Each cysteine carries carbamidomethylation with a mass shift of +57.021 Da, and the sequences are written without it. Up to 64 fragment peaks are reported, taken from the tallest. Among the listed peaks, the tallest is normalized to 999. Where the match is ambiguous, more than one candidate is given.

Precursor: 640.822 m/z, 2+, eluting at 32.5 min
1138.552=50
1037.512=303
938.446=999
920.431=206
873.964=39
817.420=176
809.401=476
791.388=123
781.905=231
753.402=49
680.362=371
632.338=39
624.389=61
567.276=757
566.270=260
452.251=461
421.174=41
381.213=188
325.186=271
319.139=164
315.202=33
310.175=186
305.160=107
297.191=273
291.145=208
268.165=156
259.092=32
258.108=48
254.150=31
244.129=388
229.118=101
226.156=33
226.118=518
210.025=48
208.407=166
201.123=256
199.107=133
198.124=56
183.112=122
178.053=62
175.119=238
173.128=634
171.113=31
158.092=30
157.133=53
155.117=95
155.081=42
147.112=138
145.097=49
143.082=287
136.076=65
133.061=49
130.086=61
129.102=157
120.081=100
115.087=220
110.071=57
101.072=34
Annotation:
| m/z | ion |
|---|---|
| 115.087 | a2 |
| 129.102 | y1-H2O |
| 130.086 | y1-NH3 |
| 136.076 | Y immonium |
| 143.082 | b2 |
| 147.112 | y1 |
| 173.128 | internal-TV-CO |
| 183.112 | internal-TV-H2O |
| 201.123 | internal-TV |
| 226.118 | b3-H2O |
| 229.118 | internal-VE |
| 244.129 | b3 |
| 258.108 | internal-N(deam)AA |
| 259.092 | internal-EE |
| 310.175 | y2 |
| 325.186 | b4-H2O |
| 381.213 | y3 |
| 421.174 | internal-N(deam)AAY |
| 452.251 | y4 |
| 567.276 | y5 |
| 680.362 | y6 |
| 791.388 | y7-H2O |
| 809.401 | y7 |
| 920.431 | y8-H2O |
| 938.446 | y8 |
| 1037.512 | y9 |
| 1138.552 | y10 |
Assignment: AATVEEIN(deam)AAYK [firm, 99%]
Formula: C56H89N13O21 | Calculated monoisotopic mass: 1279.6296 Da | Share of listed intensity explained: 71% | Bond coverage: 10 of 11 | Protein: Glyceraldehyde-3-phosphate dehydrogenase (RAM_14220, A0A9R0NVE4) | Location: 251-262 | Precursor neutral mass: 1279.629 Da

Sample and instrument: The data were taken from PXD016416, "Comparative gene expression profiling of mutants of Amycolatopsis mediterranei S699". Sample source (organism): Amycolatopsis mediterranei S699. Sample conditions: material: cells. The digesting enzyme was trypsin. Mass spectrometer: Q Exactive.